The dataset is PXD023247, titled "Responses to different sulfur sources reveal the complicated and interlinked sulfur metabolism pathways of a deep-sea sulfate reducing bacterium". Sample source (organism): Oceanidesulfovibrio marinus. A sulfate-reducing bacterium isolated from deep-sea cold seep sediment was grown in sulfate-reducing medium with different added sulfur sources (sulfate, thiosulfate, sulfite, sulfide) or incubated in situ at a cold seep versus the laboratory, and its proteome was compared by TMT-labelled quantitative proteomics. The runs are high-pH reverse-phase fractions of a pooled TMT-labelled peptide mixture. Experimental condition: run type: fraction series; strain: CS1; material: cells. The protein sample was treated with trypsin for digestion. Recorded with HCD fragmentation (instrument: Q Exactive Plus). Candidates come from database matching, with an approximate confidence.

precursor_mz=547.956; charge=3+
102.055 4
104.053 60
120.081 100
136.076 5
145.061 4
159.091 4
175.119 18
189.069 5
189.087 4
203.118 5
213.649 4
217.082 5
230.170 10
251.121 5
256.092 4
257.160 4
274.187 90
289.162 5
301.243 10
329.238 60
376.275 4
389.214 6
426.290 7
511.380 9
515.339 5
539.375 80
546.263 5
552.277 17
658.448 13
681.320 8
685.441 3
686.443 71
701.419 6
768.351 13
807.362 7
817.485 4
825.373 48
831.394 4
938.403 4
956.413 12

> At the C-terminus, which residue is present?
The residue is arginine (R).

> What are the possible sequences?
[TMT6plex]-VPLFMGSEYDVR
Confidence: firm

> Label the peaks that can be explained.
120.081 is F immonium, 274.187 is y2, 539.375 is b3, 686.443 is b4, 104.053 is M immonium, 329.238 is b1, 825.373 is y7, 175.119 is y1, 552.277 is y4, 658.448 is a4, 768.351 is y6, 956.413 is y8, 301.243 is a1, 230.170 is tag ion, 511.380 is a3, 681.320 is y5, 807.362 is y7-H2O, 426.290 is b2, 389.214 is y3, 136.076 is Y immonium, 217.082 is internal SE, 189.069 is internal MG, 257.160 is y2-NH3, 145.061 is internal GS, 102.055 is E immonium, 938.403 is y8-H2O, 817.485 is b5, 189.087 is internal SE-CO

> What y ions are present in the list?
y1, y2, y3, y4, y5, y6, y7 and y8.